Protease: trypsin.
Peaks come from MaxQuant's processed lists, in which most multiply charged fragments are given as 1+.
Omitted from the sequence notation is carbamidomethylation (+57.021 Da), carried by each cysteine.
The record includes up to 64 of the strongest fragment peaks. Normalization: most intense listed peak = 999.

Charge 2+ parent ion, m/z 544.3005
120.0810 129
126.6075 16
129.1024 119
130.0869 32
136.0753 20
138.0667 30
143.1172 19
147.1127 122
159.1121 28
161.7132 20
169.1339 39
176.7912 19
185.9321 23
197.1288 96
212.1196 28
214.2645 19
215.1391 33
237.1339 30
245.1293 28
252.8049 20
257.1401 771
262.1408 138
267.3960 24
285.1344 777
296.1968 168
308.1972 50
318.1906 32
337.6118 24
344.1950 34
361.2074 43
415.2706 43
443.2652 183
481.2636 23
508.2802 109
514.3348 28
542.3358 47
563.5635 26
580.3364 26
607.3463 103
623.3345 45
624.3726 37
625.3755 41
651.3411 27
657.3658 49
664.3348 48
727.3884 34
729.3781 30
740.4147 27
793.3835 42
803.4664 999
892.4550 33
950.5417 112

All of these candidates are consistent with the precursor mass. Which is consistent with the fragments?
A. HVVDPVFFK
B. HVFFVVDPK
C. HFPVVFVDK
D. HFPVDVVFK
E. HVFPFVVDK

Which one? C, HFPVVFVDK. For the b and y ions, the match counts are 3 for A, 3 for B, 10 for C, 6 for D and 8 for E.

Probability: 99%
Matched peaks: y7 = 803.4664; b2 = 285.1344; a2 = 257.1401; internal-FPVV = 443.2652; internal-PVV = 296.1968; y2 = 262.1408; immonium F = 120.0810; y1 = 147.1127; y1-H2O = 129.1024; y8 = 950.5417; y4 = 508.2802; y5 = 607.3463; internal-PV = 197.1288; internal-PVVFVD = 657.3658; internal-PVVFV = 542.3358; y3 = 361.2074; internal-PV-CO = 169.1339; internal-FPV = 344.1950; b6 = 727.3884; y1-NH3 = 130.0869; internal-FP = 245.1293; b4 = 481.2636